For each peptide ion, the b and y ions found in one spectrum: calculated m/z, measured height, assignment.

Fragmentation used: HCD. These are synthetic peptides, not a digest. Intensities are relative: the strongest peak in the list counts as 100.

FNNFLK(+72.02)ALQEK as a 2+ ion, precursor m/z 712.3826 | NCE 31
(147.113; 18) = y1
(262.119; 100) = b2
(276.155; 24) = y2
(376.162; 52) = b3
(394.729; 1) = y6++
(404.214; 27) = y3
(418.719; 1) = b6++
(451.271; 5) = y7++
(510.779; 1) = b8++
(517.298; 38) = y4
(523.230; 13) = b4
(524.805; 2) = y8++
(581.827; 1) = y9++
(588.335; 76) = y5
(636.314; 4) = b5
(638.848; 1) = y10++
(788.451; 82) = y6
(836.430; 3) = b6
(901.535; 64) = y7
(907.467; 2) = b7
(1020.551; 1) = b8
(1048.604; 28) = y8
(1148.610; 1) = b9
(1162.647; 28) = y9
(1276.690; 6) = y10

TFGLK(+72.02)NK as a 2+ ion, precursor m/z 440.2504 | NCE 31
(147.113; 32) = y1
(249.123; 25) = b2
(261.156; 100) = y2
(306.145; 7) = b3
(310.176; 1) = b5++
(367.198; 1) = b6++
(389.727; 7) = y6++
(419.229; 5) = b4
(574.356; 8) = y4
(631.377; 82) = y5
(778.446; 13) = y6

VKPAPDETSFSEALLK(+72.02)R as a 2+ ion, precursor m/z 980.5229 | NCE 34
(175.119; 34) = y1
(228.171; 11) = b2
(325.223; 3) = b3
(375.235; 11) = y2
(396.261; 2) = b4
(488.319; 12) = y3
(601.403; 10) = y4
(672.440; 26) = y5
(782.896; 66) = y13++
(801.483; 16) = y6
(818.415; 9) = y14++
(866.941; 38) = y15++
(888.515; 46) = y7
(930.989; 20) = y16++
(1035.583; 35) = y8
(1122.615; 49) = y9
(1223.663; 45) = y10
(1352.706; 33) = y11
(1467.733; 24) = y12
(1472.727; 3) = b14
(1564.785; 100) = y13
(1635.822; 15) = y14
(1732.875; 43) = y15

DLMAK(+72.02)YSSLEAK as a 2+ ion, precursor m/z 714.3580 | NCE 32
(147.113; 76) = y1
(218.150; 24) = y2
(229.118; 100) = b2
(347.193; 42) = y3
(360.159; 39) = b3
(397.691; 3) = b6++
(431.196; 10) = b4
(441.207; 2) = b7++
(460.277; 4) = y4
(499.264; 5) = y8++
(547.309; 20) = y5
(600.302; 10) = y10++
(631.312; 6) = b5
(634.341; 51) = y6
(641.305; 1) = b11++
(797.404; 62) = y7
(997.520; 35) = y8
(1068.557; 56) = y9
(1199.598; 14) = y10
(1312.682; 2) = y11